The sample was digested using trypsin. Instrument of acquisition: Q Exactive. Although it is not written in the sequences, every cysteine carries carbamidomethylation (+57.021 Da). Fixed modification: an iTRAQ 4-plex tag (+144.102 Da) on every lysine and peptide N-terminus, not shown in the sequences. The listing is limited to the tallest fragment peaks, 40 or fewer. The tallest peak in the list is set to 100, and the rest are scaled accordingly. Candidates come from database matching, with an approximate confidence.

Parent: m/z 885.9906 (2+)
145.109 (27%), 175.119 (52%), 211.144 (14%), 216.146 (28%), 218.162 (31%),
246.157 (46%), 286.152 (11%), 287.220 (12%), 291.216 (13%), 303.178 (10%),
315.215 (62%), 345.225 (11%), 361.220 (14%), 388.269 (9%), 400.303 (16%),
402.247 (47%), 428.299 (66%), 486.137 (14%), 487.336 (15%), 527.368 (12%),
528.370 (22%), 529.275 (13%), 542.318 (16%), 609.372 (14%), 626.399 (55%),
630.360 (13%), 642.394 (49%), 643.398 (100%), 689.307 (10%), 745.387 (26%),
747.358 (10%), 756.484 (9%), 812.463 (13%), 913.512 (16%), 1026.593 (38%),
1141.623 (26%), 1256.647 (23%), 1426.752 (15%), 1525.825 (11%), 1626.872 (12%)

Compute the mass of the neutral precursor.
Taking the proton mass 1.00728 off the m/z and then multiplying by 2 gives 1769.967 Da.

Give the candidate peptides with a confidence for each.
TVGIDDLTGEPLIQR
How sure: 99%
Other contenders: none

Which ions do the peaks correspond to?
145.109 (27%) whole tag, 175.119 (52%) y1, 211.144 (14%) PL internal, 216.146 (28%) ?, 218.162 (31%) a1,
246.157 (46%) b1, 286.152 (11%) y2-NH3, 287.220 (12%) ?, 291.216 (13%) ?, 303.178 (10%) y2,
315.215 (62%) ?, 345.225 (11%) b2, 361.220 (14%) ?, 388.269 (9%) ?, 400.303 (16%) ?,
402.247 (47%) b3, 428.299 (66%) ?, 486.137 (14%) ?, 487.336 (15%) ?, 527.368 (12%) ?,
528.370 (22%) ?, 529.275 (13%) ?, 542.318 (16%) ?, 609.372 (14%) y5-NH3, 626.399 (55%) y5,
630.360 (13%) b5, 642.394 (49%) ?, 643.398 (100%) ?, 689.307 (10%) ?, 745.387 (26%) b6,
747.358 (10%) ?, 756.484 (9%) ?, 812.463 (13%) y7, 913.512 (16%) y8, 1026.593 (38%) y9,
1141.623 (26%) y10, 1256.647 (23%) y11, 1426.752 (15%) y13, 1525.825 (11%) y14, 1626.872 (12%) ?

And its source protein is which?
GTP:AMP phosphotransferase AK3, mitochondrial (Ak3, Q9WTP7), residues 147 to 161.